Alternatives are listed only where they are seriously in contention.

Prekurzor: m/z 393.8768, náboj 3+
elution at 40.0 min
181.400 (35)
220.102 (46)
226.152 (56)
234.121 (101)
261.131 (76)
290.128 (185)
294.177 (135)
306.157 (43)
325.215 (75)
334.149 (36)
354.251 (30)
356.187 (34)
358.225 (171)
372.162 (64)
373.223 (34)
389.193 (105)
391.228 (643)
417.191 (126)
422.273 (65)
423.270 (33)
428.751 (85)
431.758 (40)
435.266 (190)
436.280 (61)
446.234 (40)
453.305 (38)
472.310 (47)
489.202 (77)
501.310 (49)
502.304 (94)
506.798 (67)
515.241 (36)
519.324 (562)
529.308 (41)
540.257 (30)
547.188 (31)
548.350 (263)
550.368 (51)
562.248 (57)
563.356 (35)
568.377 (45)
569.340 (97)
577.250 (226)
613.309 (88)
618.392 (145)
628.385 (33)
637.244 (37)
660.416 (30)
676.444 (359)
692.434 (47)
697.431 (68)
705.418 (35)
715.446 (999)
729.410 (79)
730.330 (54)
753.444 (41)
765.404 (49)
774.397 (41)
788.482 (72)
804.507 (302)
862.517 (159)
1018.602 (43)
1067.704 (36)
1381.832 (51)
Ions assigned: int. KP (226.152); a2+ (290.128); y2+ (294.177); int. WF-CO (306.157); int. PVK (325.215); int. WF (334.149); int. KPK (354.251); y6++ (358.225); y3-H2O+ (373.223); y3+ (391.228); int. PVKP (422.273); int. PVKP M+1 (423.270); y7++ (431.758); y4-H2O+ (501.310); y4-NH3+ (502.304); y4+ (519.324); int. PVKPK (550.368); b4+ (562.248); y5+ (618.392); y6+ (715.446); y7+ (862.517)
Likeliest peptide: MWFPVKPKF [0.90]
PTMs: none
Elemental formula: C61H86N12O10S
Error: -19.0 ppm
Intensity explained: 51%
Species: Homo sapiens

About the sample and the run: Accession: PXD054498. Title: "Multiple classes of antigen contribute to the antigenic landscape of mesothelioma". The biological material was derived from Homo sapiens. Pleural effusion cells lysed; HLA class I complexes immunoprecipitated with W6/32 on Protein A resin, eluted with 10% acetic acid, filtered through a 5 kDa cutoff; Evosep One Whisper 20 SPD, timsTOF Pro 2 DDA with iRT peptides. Conditions of this sample: material: pleural effusion cells; clinical group: epithelioid malignant pleural mesothelioma; extract: HLA class I peptides (W6/32 immunoprecipitation). The experiment did not involve protease digestion of the sample. What were the spectra measured on? Bruker Daltonics timsTOF series.